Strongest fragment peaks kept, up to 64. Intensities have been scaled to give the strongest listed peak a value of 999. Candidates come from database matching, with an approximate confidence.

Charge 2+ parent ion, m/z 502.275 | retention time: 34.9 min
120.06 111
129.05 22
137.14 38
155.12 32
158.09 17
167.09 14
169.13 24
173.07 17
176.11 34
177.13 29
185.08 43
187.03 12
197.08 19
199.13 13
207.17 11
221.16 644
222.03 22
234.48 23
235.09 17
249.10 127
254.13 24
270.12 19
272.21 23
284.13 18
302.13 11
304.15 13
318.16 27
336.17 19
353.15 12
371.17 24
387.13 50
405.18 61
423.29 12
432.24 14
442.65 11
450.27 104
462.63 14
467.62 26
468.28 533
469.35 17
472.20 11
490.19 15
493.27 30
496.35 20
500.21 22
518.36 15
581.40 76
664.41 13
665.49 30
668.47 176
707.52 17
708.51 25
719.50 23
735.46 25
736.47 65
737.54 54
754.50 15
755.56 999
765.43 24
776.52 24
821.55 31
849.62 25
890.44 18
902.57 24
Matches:
1) TFSSIPVSR(+10.01) [99%]
Modifications: a heavy SILAC label on R9 | Molecular formula: C38[13C]6H72N8[15N]4O14 | Theoretical neutral mass: 1002.5374 Da | Share of listed intensity explained: 75% | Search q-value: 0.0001 | Protein: Cytoplasmic dynein 1 heavy chain 1 (DYNC1H1, Q14204) | Position in protein: 4160-4168 | Protein's organism: Homo sapiens | Residues whose order the peaks leave open: none
Marked peaks:
120.06 → immonium F
185.08 → y1
221.16 → a2
249.10 → b2
254.13 → y2-H2O
272.21 → y2
318.16 → b3-H2O
371.17 → y3
405.18 → b4-H2O
450.27 → y4-H2O
468.28 → y4
469.35 → y4 isotope
493.27 → precursor-H2O++
581.40 → y5
668.47 → y6
755.56 → y7
902.57 → y8

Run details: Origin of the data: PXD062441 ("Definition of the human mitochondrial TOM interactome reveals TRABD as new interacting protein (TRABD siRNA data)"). Sample origin: Homo sapiens. Sample conditions: strain: HEK293 Flp-In T-REx; material: whole cell lysate; medium: SILAC DMEM high glucose with 10% dialyzed FBS; time: 72 h after siRNA transfection; silac mix: TRABD siRNA versus non-targeting siRNA. The digesting enzyme was trypsin. Which instrument and fragmentation? Orbitrap Ascend and HCD. Fragment masses are of low resolution, good to about 0.5 m/z.